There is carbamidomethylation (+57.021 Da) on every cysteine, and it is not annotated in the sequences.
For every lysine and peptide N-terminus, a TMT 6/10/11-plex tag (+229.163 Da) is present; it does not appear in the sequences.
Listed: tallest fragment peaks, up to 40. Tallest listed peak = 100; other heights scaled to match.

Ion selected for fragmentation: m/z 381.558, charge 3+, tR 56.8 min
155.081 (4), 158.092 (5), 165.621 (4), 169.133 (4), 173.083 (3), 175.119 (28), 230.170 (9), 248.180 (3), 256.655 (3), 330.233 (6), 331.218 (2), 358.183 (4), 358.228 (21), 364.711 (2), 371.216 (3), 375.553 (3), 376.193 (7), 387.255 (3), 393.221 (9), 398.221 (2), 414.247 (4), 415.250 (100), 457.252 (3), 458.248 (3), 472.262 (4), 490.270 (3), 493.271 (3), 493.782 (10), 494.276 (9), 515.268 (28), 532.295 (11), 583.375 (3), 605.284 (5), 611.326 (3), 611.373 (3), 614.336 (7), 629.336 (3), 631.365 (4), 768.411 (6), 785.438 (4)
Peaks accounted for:
internal GP 155.081
y1-NH3 158.092
y1 175.119
cleaved tag 230.170
a1 330.233
y2 331.218
internal GSGR 358.183
b1 358.228
y7++ 364.711
y3-NH3 371.216
p-H2O+++ 375.553
a2 387.255
y8++ 393.221
b2-NH3 398.221
b2 415.250
y4-NH3 458.248
y5-NH3 515.268
y5 532.295
a4 583.375
b4 611.373
y6-NH3 614.336
y6 631.365
y8-NH3 768.411
y8 785.438
Candidate sequences:
- QGPVGSGRR	99%
PTMs: only the fixed ones | Elemental formula: C44[13C]4H84N17[15N]O14 | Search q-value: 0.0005 | From protein: Latent-transforming growth factor beta-binding protein 4 (LTBP4, Q8N2S1) | Measured neutral mass: 1141.652 Da | Residues the ladder does not order: G5-G7

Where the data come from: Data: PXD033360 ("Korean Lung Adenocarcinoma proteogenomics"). Material from Homo sapiens was analysed. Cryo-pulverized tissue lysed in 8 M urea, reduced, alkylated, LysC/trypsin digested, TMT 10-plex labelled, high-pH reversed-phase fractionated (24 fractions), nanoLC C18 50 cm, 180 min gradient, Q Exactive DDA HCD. The sample: material: lung tissue; clinical group: never-smoker lung adenocarcinoma without EGFR or ALK alteration; extract: tryptic peptides, high-pH reversed-phase fraction, global proteome; fraction: 7. Protein digestion was performed with trypsin. Acquired on Q Exactive with HCD.